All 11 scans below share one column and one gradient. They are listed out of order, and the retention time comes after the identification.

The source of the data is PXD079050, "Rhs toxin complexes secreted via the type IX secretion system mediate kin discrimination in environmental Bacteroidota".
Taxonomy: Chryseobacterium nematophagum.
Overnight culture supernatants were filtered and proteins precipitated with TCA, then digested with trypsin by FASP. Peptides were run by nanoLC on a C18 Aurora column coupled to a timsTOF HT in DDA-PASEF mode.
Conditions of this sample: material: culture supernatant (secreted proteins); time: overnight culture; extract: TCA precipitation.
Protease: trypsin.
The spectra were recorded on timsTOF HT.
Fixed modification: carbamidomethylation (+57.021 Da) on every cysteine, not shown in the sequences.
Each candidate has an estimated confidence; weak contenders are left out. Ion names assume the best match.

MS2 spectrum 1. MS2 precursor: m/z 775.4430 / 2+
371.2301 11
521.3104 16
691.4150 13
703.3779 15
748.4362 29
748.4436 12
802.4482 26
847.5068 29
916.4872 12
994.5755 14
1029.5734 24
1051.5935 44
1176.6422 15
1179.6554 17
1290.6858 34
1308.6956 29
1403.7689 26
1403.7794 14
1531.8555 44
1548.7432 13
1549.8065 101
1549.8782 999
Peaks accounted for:
521.3104 → y4
691.4150 → y6
748.4362 → y7
847.5068 → y8
994.5755 → y9
1051.5935 → y10
1179.6554 → y11
1308.6956 → y12
371.2301 → b3
703.3779 → b6
802.4482 → b7
916.4872 → b9
1029.5734 → b10
1176.6422 → b11
1290.6858 → b12
1403.7689 → b13
1549.8782 → prec
Sequence: KIEQGFVGGLFNIK 0.99
Recorded at 46.9 min

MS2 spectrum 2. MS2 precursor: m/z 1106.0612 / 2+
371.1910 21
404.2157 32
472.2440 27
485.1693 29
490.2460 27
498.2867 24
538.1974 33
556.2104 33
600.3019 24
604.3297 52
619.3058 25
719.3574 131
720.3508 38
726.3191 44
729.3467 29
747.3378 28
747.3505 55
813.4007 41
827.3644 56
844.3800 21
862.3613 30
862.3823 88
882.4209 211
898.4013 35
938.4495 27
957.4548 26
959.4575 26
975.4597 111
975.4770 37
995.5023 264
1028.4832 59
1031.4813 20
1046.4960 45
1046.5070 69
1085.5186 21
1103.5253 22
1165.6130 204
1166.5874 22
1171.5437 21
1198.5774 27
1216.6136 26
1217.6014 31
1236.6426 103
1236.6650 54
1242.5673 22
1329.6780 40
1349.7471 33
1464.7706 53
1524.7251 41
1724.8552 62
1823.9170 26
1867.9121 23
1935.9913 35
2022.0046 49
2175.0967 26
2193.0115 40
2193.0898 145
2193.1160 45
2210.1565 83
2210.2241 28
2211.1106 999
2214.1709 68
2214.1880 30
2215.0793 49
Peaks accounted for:
404.2157 → y3
604.3297 → y5
719.3574 → y6
882.4209 → y7
995.5023 → y8
1165.6130 → y10
1236.6426 → y11
1349.7471 → y12
1464.7706 → y13
490.2460 → b5
747.3505 → b7
862.3823 → b8
975.4597 → b9
1046.4960 → b10
1103.5253 → b11
1216.6136 → b12
1329.6780 → b13
1935.9913 → b18
371.1910 → b4-H2O
472.2440 → b5-H2O
600.3019 → b6-H2O
729.3467 → b7-H2O
844.3800 → b8-H2O
957.4548 → b9-H2O
1028.4832 → b10-H2O
1085.5186 → b11-H2O
1198.5774 → b12-H2O
2211.1106 → prec
Sequence: STSLTQEDLAGILYDSLQEK 0.99
Recorded at 59.3 min

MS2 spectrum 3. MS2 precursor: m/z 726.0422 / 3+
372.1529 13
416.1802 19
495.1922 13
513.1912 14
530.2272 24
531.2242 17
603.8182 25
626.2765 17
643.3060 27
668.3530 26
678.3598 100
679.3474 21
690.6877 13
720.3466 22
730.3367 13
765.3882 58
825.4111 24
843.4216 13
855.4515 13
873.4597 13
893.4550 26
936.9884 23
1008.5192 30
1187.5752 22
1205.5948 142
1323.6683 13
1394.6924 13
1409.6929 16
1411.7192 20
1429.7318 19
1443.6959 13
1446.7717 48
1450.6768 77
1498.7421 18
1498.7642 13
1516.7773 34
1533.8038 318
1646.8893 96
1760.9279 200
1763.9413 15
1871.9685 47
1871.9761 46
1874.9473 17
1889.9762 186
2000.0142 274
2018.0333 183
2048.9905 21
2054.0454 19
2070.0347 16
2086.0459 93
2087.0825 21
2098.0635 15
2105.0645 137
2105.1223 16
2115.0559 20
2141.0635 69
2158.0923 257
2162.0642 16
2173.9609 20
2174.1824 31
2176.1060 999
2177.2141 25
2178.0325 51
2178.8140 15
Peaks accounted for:
678.3598 → y5
765.3882 → y6
893.4550 → y7
1205.5948 → y10
1446.7717 → y12
1533.8038 → y13
1646.8893 → y14
1760.9279 → y15
1889.9762 → y16
2018.0333 → y17
2105.0645 → y18
416.1802 → b4
643.3060 → b6
730.3367 → b7
843.4216 → b8
1411.7192 → b13
1498.7421 → b14
1187.5752 → y10-H2O
1516.7773 → y13-NH3
1871.9685 → y16-H2O
2000.0142 → y17-H2O
513.1912 → b5-NH3
626.2765 → b6-NH3
825.4111 → b8-H2O
1394.6924 → b13-NH3
2176.1060 → prec
372.1529 → int QEN
Sequence: ASQENISLKPTNQSPYDRK 0.99
Recorded at 24.3 min

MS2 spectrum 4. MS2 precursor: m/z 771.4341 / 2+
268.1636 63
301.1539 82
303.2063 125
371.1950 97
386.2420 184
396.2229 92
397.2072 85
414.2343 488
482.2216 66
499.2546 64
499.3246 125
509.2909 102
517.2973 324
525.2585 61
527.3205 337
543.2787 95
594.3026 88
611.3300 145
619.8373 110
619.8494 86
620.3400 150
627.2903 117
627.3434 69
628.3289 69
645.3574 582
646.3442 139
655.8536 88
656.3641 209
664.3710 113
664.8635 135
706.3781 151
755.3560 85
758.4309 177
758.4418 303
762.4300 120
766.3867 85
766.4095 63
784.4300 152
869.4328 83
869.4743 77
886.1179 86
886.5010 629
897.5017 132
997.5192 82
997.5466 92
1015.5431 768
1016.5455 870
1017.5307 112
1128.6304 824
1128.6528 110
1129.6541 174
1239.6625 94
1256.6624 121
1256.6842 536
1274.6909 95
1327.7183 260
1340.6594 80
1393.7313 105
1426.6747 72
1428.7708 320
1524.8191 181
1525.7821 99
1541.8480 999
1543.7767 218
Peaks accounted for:
517.2973 → y4
645.3574 → y5
758.4418 → y6
886.5010 → y7
1015.5431 → y8
1128.6304 → y9
1256.6842 → y10
1327.7183 → y11
664.3710 → y11(2+)
1428.7708 → y12
414.2343 → b4
527.3205 → b5
656.3641 → b6
784.4300 → b7
897.5017 → b8
627.3434 → y5-H2O
628.3289 → y5-NH3
869.4743 → y7-NH3
997.5192 → y8-H2O
1239.6625 → y10-NH3
619.8373 → y10-H2O(2+)
620.3400 → y10-NH3(2+)
655.8536 → y11-NH3(2+)
706.3781 → y12-NH3(2+)
268.1636 → b3-H2O
396.2229 → b4-H2O
397.2072 → b4-NH3
766.4095 → b7-H2O
386.2420 → a4
499.3246 → a5
762.4300 → prec-H2O(2+)
1541.8480 → prec
371.1950 → int QIE
499.2546 → int QIEQ
1016.5455 → y8 13C
Sequence: ITAQIEQIQEQIK 0.99
Recorded at 38.3 min

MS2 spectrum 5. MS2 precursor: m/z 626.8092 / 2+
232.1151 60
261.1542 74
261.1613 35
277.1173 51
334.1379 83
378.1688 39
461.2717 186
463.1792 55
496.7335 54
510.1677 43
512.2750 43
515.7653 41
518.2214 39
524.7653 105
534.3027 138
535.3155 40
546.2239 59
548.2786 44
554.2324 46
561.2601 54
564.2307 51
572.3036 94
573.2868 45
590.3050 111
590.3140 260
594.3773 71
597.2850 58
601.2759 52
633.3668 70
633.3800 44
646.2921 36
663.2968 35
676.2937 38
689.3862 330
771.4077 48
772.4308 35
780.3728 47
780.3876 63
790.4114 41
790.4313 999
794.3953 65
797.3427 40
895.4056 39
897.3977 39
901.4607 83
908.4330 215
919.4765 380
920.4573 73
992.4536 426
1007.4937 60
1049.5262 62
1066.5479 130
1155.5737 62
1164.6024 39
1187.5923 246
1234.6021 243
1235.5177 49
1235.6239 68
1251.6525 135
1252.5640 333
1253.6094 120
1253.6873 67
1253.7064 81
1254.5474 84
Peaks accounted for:
261.1542 → y2
461.2717 → y4
590.3140 → y5
689.3862 → y6
790.4313 → y7
919.4765 → y8
1066.5479 → y9
334.1379 → b3
463.1792 → b4
564.2307 → b5
663.2968 → b6
992.4536 → b9
572.3036 → y5-H2O
573.2868 → y5-NH3
772.4308 → y7-H2O
901.4607 → y8-H2O
1049.5262 → y9-NH3
524.7653 → y9-H2O(2+)
546.2239 → b5-H2O
277.1173 → int EF
378.1688 → int FET
Sequence: GEFETVESINK 0.99
Recorded at 30.5 min

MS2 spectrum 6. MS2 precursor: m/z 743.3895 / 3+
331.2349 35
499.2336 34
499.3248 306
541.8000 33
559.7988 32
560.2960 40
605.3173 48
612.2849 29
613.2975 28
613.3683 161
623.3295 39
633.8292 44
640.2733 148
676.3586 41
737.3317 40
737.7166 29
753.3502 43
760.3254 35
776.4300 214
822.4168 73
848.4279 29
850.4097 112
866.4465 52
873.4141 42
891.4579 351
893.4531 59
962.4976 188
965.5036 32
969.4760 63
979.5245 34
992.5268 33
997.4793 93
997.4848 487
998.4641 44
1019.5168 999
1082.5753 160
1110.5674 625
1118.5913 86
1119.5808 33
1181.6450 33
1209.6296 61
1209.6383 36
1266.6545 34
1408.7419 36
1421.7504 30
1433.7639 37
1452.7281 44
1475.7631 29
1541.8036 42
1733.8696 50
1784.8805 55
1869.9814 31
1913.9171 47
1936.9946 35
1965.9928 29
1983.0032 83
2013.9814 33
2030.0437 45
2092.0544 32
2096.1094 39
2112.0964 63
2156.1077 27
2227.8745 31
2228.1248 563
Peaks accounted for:
331.2349 → y3
499.3248 → y5
613.3683 → y6
776.4300 → y7
891.4579 → y8
962.4976 → y9
1019.5168 → y10
1118.5913 → y11
559.7988 → y11(2+)
992.5268 → y18(2+)
640.2733 → b5
737.3317 → b6
850.4097 → b7
997.4793 → b8
1110.5674 → b9
1209.6296 → b10
605.3173 → b10(2+)
1266.6545 → b11
633.8292 → b11(2+)
1452.7281 → b13
1965.9928 → y18-H2O
612.2849 → a5
822.4168 → a7
1082.5753 → a9
1181.6450 → a10
737.7166 → prec-NH3(3+)
560.2960 → y11(2+) 13C
Sequence: MLEEHPLFLVGADYNPAALK 0.99
Recorded at 51.3 min

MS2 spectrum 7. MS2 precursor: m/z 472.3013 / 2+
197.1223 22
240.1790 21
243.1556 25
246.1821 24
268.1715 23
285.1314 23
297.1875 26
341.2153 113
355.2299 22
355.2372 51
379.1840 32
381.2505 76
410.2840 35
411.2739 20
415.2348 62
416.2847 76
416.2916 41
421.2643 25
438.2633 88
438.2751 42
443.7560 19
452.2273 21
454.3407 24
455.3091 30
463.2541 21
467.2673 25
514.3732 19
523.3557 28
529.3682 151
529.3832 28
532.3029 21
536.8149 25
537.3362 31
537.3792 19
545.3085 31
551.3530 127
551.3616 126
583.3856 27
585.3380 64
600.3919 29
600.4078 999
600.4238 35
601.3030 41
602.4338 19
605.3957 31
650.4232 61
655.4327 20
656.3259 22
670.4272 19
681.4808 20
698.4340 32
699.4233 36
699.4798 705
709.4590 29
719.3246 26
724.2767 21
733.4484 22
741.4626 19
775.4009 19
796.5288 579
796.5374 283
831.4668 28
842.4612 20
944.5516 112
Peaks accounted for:
246.1821 → y2
416.2847 → y4
529.3682 → y5
600.4078 → y6
699.4798 → y7
796.5288 → y8
415.2348 → b4
585.3380 → b6
698.4340 → b7
583.3856 → y6-NH3
670.4272 → a7
341.2153 → int VALG
381.2505 → int PVAL
551.3530 → int PVALGI
Sequence: FPVALGIVK 0.99
Recorded at 45.6 min

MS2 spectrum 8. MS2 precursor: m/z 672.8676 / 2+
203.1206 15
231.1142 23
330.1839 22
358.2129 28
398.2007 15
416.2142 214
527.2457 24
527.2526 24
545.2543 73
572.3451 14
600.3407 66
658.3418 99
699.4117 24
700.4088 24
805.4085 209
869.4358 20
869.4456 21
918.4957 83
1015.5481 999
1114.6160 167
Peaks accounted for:
416.2142 → y4
545.2543 → y5
658.3418 → y6
805.4085 → y7
918.4957 → y8
1015.5481 → y9
1114.6160 → y10
231.1142 → b2
330.1839 → b3
398.2007 → y4-H2O
527.2457 → y5-H2O
203.1206 → a2
358.2129 → int PLF
600.3407 → int PLFIE
Sequence: VMVPLFIEPGDK 0.99
Recorded at 52.0 min

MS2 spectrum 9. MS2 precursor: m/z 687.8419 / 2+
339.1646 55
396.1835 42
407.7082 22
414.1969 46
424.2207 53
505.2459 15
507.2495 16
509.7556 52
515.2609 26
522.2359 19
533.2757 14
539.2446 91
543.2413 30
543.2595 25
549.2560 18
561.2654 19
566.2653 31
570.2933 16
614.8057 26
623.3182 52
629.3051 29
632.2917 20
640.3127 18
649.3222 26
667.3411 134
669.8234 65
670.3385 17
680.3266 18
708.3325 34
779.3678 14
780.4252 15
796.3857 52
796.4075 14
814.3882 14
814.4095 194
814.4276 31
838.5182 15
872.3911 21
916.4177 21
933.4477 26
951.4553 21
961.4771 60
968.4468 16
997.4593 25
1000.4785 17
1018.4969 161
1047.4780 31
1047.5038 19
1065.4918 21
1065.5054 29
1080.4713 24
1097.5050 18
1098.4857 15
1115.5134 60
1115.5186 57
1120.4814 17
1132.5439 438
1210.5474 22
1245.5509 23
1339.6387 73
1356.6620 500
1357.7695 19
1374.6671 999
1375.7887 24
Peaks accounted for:
424.2207 → y3
539.2446 → y4
667.3411 → y5
814.4095 → y6
407.7082 → y6(2+)
961.4771 → y7
1018.4969 → y8
509.7556 → y8(2+)
1132.5439 → y9
623.3182 → y10(2+)
414.1969 → b4
561.2654 → b5
708.3325 → b6
951.4553 → b8
1065.5054 → b9
649.3222 → y5-H2O
796.4075 → y6-H2O
1000.4785 → y8-H2O
1115.5134 → y9-NH3
614.8057 → y10-NH3(2+)
339.1646 → b3-H2O
396.1835 → b4-H2O
543.2595 → b5-H2O
933.4477 → b8-H2O
1047.4780 → b9-H2O
1210.5474 → b10-H2O
533.2757 → a5
1374.6671 → prec
Sequence: ELNGFFKDNYK 0.99
Recorded at 33.5 min

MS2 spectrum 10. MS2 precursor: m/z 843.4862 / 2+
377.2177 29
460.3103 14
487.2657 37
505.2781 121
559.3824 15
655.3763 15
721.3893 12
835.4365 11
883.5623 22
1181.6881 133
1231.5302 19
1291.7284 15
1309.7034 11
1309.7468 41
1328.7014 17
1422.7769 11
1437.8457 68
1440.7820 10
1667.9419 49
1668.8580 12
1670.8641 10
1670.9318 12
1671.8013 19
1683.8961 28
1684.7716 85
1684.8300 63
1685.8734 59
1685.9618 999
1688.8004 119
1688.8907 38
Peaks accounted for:
460.3103 → y4
559.3824 → y5
883.5623 → y8
1181.6881 → y11
1309.7468 → y12
655.3763 → y12(2+)
1437.8457 → y13
377.2177 → b3
505.2781 → b4
1440.7820 → b13
1291.7284 → y12-H2O
487.2657 → b4-H2O
1422.7769 → b13-H2O
1685.9618 → prec
Sequence: FTKQPNSPNIVTIVK 0.99
Recorded at 33.2 min

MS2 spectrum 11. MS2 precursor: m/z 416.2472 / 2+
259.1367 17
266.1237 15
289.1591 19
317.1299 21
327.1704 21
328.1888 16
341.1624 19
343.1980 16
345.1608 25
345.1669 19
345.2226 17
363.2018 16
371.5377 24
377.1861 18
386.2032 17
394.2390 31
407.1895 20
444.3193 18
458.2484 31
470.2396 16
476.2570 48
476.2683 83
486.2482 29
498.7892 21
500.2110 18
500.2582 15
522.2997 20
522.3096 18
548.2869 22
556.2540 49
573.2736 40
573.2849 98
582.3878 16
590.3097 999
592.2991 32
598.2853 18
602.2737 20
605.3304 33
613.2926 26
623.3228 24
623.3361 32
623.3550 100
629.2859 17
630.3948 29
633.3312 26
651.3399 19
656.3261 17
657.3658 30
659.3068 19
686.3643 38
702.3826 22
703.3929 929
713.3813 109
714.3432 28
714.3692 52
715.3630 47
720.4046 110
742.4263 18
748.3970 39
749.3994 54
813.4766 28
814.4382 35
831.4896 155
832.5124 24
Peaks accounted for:
345.2226 → y3
476.2683 → y4
590.3097 → y5
703.3929 → y6
657.3658 → b6
573.2849 → y5-NH3
686.3643 → y6-NH3
470.2396 → b4-NH3
831.4896 → prec
345.1608 → int NMV
Sequence: KLNMVAR 0.95
Recorded at 19.4 min